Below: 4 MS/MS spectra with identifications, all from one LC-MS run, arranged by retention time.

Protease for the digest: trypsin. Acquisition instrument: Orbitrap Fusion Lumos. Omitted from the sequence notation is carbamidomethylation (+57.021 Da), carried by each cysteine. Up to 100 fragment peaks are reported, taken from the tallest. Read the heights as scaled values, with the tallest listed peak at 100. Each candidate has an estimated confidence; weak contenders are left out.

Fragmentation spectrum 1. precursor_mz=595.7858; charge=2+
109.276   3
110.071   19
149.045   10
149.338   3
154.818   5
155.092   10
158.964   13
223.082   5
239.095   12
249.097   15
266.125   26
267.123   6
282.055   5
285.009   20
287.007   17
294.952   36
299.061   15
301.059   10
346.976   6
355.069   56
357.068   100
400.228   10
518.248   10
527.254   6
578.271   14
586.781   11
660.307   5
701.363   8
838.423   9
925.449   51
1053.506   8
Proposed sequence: HQSHTAEAGPR (confidence 99%)
Measured neutral mass: 1189.557 Da; Stretches of unproven order: T5-E7, A8-R11
Ions assigned: H immonium (110.071), b2-NH3 (249.097), b2 (266.125), y4 (400.228), y10-H2O^2 (518.248), y10^2 (527.254), p-H2O^2 (586.781), y7 (701.363), y8 (838.423), y9 (925.449), y10 (1053.506)

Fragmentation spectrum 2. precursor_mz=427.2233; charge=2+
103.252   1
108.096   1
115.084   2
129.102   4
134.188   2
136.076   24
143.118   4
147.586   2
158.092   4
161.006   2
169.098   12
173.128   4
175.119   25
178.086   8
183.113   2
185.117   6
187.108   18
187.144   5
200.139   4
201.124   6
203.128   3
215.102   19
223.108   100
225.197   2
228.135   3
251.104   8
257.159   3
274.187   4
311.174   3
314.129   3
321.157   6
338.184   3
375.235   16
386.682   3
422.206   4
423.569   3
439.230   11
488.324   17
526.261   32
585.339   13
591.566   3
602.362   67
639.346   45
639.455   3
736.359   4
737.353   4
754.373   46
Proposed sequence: VDLSTYR (confidence 98%)
Measured neutral mass: 852.432 Da; Stretches of unproven order: none
Ions assigned: Y immonium (136.076), y1-NH3 (158.092), internal-LS-CO (173.128), y1 (175.119), internal-LS-H2O (183.113), a2 (187.108), internal-LS (201.124), b2 (215.102), y5-H2O^2 (311.174), y2-NH3 (321.157), y2 (338.184), y3-NH3 (422.206), y3 (439.230), y4 (526.261), y5 (639.346), y6-H2O (736.359), y6-NH3 (737.353), y6 (754.373)

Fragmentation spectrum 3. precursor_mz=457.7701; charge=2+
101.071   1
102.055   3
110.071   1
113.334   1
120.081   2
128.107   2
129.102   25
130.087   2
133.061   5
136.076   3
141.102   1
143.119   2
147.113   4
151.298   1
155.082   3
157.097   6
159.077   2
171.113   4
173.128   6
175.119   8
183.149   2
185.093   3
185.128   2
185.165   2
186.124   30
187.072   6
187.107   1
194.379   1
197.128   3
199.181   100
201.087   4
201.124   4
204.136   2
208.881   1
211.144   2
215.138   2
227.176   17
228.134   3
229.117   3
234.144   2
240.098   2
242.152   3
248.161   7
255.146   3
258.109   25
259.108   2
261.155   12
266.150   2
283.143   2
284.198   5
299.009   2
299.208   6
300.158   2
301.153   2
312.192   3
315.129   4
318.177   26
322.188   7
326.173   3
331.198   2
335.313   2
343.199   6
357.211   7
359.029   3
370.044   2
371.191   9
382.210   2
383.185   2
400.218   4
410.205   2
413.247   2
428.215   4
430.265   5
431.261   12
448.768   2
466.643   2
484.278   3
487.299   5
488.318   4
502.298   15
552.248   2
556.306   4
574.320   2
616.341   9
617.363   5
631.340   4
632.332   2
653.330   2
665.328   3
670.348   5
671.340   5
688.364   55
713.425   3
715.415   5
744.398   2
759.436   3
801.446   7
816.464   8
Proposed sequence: LIGEALGKN (confidence 99%)
Measured neutral mass: 913.526 Da; Stretches of unproven order: none
Ions assigned: E immonium (102.055), y1 (133.061), internal-IG-CO (143.119), internal-GE-CO (159.077), internal-IG (171.113), internal-AL (185.128), internal-GK (186.124), internal-GE (187.072), a2 (199.181), internal-EA (201.087), b2 (227.176), internal-GEA-H2O (240.098), internal-ALG (242.152), internal-GEA (258.109), y2 (261.155), b3 (284.198), internal-LGK (299.208), internal-IGE (300.158), y3-NH3 (301.153), y3 (318.177), internal-IGEA (371.191), y4 (431.261), p-H2O^2 (448.768), b5 (484.278), y5 (502.298), y6 (631.340), y7-H2O (670.348), y7-NH3 (671.340), y7 (688.364), y8 (801.446)

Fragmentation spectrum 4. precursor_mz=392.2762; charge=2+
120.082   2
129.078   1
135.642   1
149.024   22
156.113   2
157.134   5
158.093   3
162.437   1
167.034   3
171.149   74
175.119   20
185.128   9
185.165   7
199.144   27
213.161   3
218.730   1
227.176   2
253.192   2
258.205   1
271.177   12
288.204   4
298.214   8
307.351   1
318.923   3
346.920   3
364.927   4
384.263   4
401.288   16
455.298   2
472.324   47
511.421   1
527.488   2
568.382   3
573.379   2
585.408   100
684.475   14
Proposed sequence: VVIAILR (confidence 99%)
Measured neutral mass: 782.538 Da; Stretches of unproven order: none
Ions assigned: internal-IA-CO (157.134), y1-NH3 (158.093), a2 (171.149), y1 (175.119), internal-IA (185.128), internal-VI-CO (185.165), b2 (199.144), internal-VI (213.161), internal-IL (227.176), y2-NH3 (271.177), y2 (288.204), internal-IAI (298.214), y3-NH3 (384.263), y3 (401.288), y4-NH3 (455.298), y4 (472.324), y5-NH3 (568.382), y5 (585.408), y6 (684.475)